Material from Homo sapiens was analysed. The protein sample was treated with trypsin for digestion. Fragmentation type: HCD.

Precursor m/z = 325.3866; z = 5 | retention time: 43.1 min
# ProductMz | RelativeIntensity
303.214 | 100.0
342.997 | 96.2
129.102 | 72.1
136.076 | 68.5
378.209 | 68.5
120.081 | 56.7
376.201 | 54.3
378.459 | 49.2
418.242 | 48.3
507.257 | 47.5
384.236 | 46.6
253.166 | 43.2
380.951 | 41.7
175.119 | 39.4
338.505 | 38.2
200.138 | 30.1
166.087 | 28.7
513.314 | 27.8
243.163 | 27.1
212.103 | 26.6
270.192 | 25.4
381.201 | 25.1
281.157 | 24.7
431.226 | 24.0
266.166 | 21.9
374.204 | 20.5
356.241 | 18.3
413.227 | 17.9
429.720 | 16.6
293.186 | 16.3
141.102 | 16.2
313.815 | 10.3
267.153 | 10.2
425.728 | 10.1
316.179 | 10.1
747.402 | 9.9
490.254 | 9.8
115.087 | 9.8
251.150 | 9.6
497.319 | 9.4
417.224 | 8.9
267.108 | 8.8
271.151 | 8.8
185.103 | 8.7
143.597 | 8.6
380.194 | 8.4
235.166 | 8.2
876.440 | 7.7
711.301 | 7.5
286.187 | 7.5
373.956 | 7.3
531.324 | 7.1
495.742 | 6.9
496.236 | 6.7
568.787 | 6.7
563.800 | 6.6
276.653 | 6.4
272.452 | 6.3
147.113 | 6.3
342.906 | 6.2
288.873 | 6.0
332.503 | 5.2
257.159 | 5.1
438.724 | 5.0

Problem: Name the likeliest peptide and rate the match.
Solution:
#1 LRNILHESEIDKR | very strong, 99%

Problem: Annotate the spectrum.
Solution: {"y2": 303.21, "y9³⁺": 376.20, "y3": 418.24, "y8²⁺": 507.26, "b3": 384.24, "b2-NH3": 253.17, "y1": 175.12, "y8³⁺": 338.51, "y4-H2O": 513.31, "b2": 270.19, "y4²⁺": 266.17, "y6²⁺": 374.20, "a3": 356.24, "y7-H2O²⁺": 429.72, "y6": 747.40, "int. LH": 251.15, "b4": 497.32, "int. HE": 267.11, "int. RN": 271.15, "y2-NH3²⁺": 143.60, "int. LHE": 380.19, "y7": 876.44, "y2-NH3": 286.19, "y4": 531.32, "y9²⁺": 563.80, "y4-H2O²⁺": 257.16, "y7²⁺": 438.72}

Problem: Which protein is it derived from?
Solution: Pre-mRNA-splicing factor CWC22 homolog (CWC22, Q9HCG8), residues 319 to 331.

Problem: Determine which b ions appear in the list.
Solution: b2, b3 and b4.

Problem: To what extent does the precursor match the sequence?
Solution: Theoretical m/z 325.3853; mass error +4.1 ppm.